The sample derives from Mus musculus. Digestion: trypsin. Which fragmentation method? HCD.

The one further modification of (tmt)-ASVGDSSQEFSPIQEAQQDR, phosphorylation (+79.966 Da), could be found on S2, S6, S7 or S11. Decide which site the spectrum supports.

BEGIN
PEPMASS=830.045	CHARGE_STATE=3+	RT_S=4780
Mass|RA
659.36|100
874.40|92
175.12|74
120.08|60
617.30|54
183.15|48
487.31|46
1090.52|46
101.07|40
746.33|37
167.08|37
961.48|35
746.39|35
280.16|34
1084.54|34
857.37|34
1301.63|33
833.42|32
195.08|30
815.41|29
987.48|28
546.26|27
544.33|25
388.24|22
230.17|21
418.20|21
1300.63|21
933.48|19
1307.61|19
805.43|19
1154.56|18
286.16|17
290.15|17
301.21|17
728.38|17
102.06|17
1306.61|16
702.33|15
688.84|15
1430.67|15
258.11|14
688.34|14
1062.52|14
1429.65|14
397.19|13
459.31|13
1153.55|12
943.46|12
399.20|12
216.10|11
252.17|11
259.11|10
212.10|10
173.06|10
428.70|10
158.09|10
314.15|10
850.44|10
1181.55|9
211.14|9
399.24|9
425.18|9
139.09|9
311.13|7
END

Placement on S11 fits b7 at 833.42, b8 at 961.48 and b9 at 1090.52; placement on S7 does not. It is S11, and not S6, that fits b6 at 746.39, b8 at 961.48 and b9 at 1090.52. The signal assigned to b3 at 487.31, b5 at 659.36 and b9 at 1090.52 is compatible with S11 and not with S2. Site assignment: S11 ((tmt)-ASVGDSSQEFS(ph)PIQEAQQDR).

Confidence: confident, 99%
Fragment matches: immonium Q 101.07, immonium E 102.06, immonium F 120.08, y1-NH3 158.09, GD internal 173.06, y1 175.12, PI-CO internal 183.15, PI internal 211.14, SQ internal 216.10, cleaved tag 230.17, QE internal 258.11, y2 290.15, b1 301.21, b2 388.24, y3 418.20, y7-H2O++ 428.70, a3 459.31, b3 487.31, b4 544.33, y4 546.26, y5 617.30, b5 659.36, b6-H2O 728.38, b6 746.39, a7 805.43, b7-H2O 815.41, b7 833.42, y7-NH3 857.37, y7 874.40, a8 933.48, b8-H2O 943.46, b8 961.48, y8 987.48, y9 1084.54, b9 1090.52, y10-H3PO4 1153.55, y11-H3PO4 1300.63, b11-H3PO4 1306.61, b11-H3PO4 M+1 1307.61